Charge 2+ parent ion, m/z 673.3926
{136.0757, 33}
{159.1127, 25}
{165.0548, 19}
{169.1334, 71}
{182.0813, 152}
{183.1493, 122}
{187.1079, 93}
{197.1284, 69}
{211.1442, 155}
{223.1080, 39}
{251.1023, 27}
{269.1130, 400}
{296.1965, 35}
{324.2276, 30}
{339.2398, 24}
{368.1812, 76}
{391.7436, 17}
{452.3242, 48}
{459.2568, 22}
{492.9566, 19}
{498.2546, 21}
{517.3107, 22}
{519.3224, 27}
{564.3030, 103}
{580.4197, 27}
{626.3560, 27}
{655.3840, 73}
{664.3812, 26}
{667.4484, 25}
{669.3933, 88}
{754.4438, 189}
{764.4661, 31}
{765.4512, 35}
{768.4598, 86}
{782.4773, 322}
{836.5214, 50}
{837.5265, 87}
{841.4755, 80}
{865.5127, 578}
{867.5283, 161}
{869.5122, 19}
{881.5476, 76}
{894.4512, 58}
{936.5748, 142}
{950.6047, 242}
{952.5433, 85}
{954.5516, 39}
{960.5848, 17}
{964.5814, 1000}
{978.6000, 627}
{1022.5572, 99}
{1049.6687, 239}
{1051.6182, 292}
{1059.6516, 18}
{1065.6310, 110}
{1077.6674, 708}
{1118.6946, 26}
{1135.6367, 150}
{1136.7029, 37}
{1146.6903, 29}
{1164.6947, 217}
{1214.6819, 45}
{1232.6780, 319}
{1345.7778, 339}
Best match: IPIKKSDPVVSY (0.99)
Elemental formula: C63H104N14O18; Precursor mass error: +4.0 ppm; Cleavages seen: 10 of 11; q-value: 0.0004; Neutral mass: 1344.771 Da; Order not shown by the fragments: P8-V9
Assignments:
mz,ion
182.0813,y1 +Y
269.1130,y2 +S
368.1812,y3 +V
564.3030,y5 +PV
894.4512,y8 +KSD
1022.5572,y9 +K
1135.6367,y10 +I
1232.6780,y11 +P
211.1442,b2 +IP
324.2276,b3 +I
452.3242,b4 +K
580.4197,b5 +K
667.4484,b6 +S
782.4773,b7 +D
391.7436,b7 2+
978.6000,b9 +PV
1077.6674,b10 +V
1164.6947,b11 +S
251.1023,y2-H2O
1214.6819,y11-H2O
764.4661,b7-H2O
765.4512,b7-NH3
960.5848,b9-H2O
1059.6516,b10-H2O
1146.6903,b11-H2O
183.1493,a2
950.6047,a9
1049.6687,a10
1136.7029,a11
664.3812,precursor-H2O 2+
1345.7778,precursor
159.1127,int(VS-CO)
169.1334,int(PV-CO)
187.1079,int(VS)
197.1284,int(PV)
296.1965,int(PVV)
339.2398,int(PIK)
459.2568,int(KKSD)
669.3933,int(PIKKSD)
136.0757,immonium Y

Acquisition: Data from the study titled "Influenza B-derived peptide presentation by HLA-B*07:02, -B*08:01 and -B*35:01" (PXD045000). Sample source (organism): Homo sapiens. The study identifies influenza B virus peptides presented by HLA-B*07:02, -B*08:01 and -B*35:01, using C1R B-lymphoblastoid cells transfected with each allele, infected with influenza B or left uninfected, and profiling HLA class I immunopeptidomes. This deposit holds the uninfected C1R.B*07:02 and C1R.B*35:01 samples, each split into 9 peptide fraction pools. Conditions of this sample: strain: C1R.B*35:01; material: B-lymphoblastoid cells; genotype: transfected with HLA-B*35:01; treatment: uninfected; extract: HLA class I peptides immunopurified with W6/32 antibody; fraction: pool 4. Undigested sample; no protease applied. Source instrument: Q Exactive.